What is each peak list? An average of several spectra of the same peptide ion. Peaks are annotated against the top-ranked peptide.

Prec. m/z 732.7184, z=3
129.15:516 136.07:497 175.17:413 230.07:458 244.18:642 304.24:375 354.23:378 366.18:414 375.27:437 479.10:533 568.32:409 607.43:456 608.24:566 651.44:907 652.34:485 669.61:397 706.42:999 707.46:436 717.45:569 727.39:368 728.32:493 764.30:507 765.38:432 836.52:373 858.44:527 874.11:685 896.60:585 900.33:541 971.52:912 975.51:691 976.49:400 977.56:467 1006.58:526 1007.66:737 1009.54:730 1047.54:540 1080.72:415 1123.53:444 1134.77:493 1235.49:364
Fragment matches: 175.17 [y1 +R], 304.24 [y2 +E], 375.27 [y3 +A], 651.44 [y5 +YL], 764.30 [y6 +I], 1006.58 [y9 +GNA], 1134.77 [y10 +Q], 366.18 [b3 +HVE], 607.43 [b5 +IQ], 706.42 [b6 +V], 136.07 [imm. Y], 652.34 [y5 isotope], 707.46 [b6 isotope]
Top hit: HVEIQVLADGQGNAIYLAER - almost certain, 99%
Theoretical neutral mass: 2195.1335 Da | Cleavages seen: 10 of 19 | Protein match: Biotin carboxylase (accC, P24182) | Residues: 209-228 | Taxon: Escherichia coli

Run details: The sample was taken from Escherichia coli. Ion dissociation was performed by HCD. Fragment masses are of low resolution, good to about 0.5 m/z.